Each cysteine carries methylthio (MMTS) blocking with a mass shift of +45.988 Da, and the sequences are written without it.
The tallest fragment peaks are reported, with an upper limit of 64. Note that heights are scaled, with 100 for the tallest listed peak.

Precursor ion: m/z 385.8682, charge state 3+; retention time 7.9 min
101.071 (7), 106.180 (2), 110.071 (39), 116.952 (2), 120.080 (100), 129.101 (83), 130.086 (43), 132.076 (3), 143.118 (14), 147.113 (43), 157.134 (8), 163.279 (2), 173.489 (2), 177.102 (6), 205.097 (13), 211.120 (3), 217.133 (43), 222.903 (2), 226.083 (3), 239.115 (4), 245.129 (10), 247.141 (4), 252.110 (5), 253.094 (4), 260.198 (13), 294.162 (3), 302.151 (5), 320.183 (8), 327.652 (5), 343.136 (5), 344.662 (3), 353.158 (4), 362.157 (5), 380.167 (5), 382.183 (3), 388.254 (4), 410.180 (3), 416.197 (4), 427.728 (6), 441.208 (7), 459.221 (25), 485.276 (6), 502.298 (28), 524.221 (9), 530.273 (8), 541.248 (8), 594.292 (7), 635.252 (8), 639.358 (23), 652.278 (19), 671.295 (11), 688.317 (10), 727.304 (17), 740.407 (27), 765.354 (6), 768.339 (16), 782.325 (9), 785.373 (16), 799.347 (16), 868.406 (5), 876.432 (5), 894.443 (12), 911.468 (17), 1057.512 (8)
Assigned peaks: 120.080 -> imm F, 129.101 -> y1-H2O, 147.113 -> y1, 217.133 -> a2, 130.086 -> y1-NH3, 110.071 -> imm H, 502.298 -> y4, 740.407 -> y6, 639.358 -> y5, 911.468 -> y8, 768.339 -> b7, 205.097 -> int(FG), 260.198 -> y2, 894.443 -> y8-NH3, 245.129 -> b2, 320.183 -> y5^2, 101.071 -> imm Q, 485.276 -> y4-NH3, 427.728 -> y7^2, 177.102 -> int(FG-CO), 252.110 -> int(HN), 327.652 -> b6^2, 380.167 -> int(HNQ), 302.151 -> b3, 353.158 -> int(NTH), 388.254 -> y3, 416.197 -> b4, 239.115 -> int(TH), 410.180 -> int(GNTH), 211.120 -> int(TH-CO)
ID: PFGNTHNQLK (firm, 99%)
Modified residues: none
Molecular formula: C51H78N16O15
Theoretical neutral mass: 1154.5833 Da
Intensity explained: 69%
Protein: creatine kinase (CKB, A0AAD8CGR3)

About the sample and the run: The analysed material came from Acipenser baerii. The proteins were cleaved with trypsin. The instrument in this experiment was Orbitrap Exploris 480.